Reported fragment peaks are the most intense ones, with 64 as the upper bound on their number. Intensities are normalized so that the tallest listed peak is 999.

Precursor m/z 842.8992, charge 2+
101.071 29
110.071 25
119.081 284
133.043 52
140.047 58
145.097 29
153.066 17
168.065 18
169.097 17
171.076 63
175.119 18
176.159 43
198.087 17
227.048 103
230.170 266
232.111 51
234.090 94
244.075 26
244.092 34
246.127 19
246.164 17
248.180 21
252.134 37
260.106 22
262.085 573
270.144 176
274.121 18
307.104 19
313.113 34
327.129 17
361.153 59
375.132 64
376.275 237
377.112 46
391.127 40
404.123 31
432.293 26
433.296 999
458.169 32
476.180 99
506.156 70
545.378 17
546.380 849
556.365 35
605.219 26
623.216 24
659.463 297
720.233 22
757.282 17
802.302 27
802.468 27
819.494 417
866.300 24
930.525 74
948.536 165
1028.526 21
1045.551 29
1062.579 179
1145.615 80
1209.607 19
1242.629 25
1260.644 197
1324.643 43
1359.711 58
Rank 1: TC[Carbamidomethyl]VDM[Oxidation]NEC[Carbamidomethyl]ILGK[TMT6plex]
Assignment confidence: 99%
Competing matches: none
PTMs: carbamidomethylation on C2, oxidation on M5, carbamidomethylation on C8 and a TMT 6/10/11-plex tag on K12; Formula: C65[13C]4H118N17[15N]O24S3; Monoisotopic mass: 1683.7833 Da; Precursor mass error: +0.3 ppm; Bond coverage: 10 of 11; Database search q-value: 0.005; Source protein: Uncharacterized protein (NEMVEDRAFT_v1g212, A7SBZ1); Protein's organism: Nematostella vectensis; Measured neutral mass: 1683.784 Da
Peak identities:
133.043 C(cam) immonium
230.170 intact tag
232.111 int(C[Carbamidomethyl]V-CO)
234.090 a2
244.075 b2-H2O
244.092 int(NE)
246.127 int(C[Carbamidomethyl]I-CO)
260.106 int(C[Carbamidomethyl]V)
262.085 b2
274.121 int(C[Carbamidomethyl]I)
361.153 b3
375.132 int(C[Carbamidomethyl]VD)
376.275 y1
377.112 int(DM[Oxidation]N)
391.127 int(M[Oxidation]NE)
404.123 int(NEC[Carbamidomethyl])
433.296 y2
458.169 b4-H2O
476.180 b4
506.156 int(DM[Oxidation]NE)
546.380 y3
623.216 b5
659.463 y4
720.233 b6-NH3
802.302 b7-CH4SO
802.468 y5-NH3
819.494 y5
866.300 b7
930.525 y6-H2O
948.536 y6
1045.551 y7-NH3
1062.579 y7
1145.615 y8-CH4SO
1209.607 y8
1260.644 y9-CH4SO
1324.643 y9
1359.711 y10-CH4SO

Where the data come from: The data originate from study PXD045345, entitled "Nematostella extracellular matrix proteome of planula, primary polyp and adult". Source species: Nematostella vectensis. Experimental condition: material: decellularized mesoglea (extracellular matrix). The protein sample was treated with trypsin for digestion. Analysis was carried out on Q Exactive.